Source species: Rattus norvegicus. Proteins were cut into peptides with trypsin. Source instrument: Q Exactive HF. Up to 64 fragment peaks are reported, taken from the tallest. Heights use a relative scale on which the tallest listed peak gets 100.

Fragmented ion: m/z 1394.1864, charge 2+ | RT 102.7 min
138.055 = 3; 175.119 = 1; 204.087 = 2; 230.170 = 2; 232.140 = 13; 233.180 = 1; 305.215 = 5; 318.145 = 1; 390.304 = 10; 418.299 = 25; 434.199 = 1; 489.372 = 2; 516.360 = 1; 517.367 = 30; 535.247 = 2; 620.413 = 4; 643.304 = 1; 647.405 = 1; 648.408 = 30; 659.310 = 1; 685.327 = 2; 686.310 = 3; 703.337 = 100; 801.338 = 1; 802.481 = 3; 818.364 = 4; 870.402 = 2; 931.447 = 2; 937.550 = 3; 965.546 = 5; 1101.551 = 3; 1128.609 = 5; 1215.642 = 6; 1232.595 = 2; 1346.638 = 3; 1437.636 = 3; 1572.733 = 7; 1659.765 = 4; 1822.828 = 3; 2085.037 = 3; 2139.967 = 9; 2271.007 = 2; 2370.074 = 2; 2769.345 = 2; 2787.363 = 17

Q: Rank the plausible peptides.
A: [+304.2071]-IVMPGYYSPENMGLLDPATSDGR, 0.99

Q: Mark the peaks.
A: 175.119 (y1); 232.140 (y2); 434.199 (y4); 535.247 (y5); 703.337 (y7); 818.364 (y8); 931.447 (y9); 1101.551 (y11); 1232.595 (y12); 1346.638 (y13); 1572.733 (y15); 1659.765 (y16); 1822.828 (y17); 2139.967 (y20); 2271.007 (y21); 2370.074 (y22); 418.299 (b1); 517.367 (b2); 648.408 (b3); 802.481 (b5); 965.546 (b6); 1128.609 (b7); 1215.642 (b8); 2085.037 (b16); 685.327 (y7-H2O); 686.310 (y7-NH3); 801.338 (y8-NH3); 390.304 (a1); 489.372 (a2); 620.413 (a3); 937.550 (a6); 2787.363 (precursor); 318.145 (int. PGY); 305.215 (intact tag)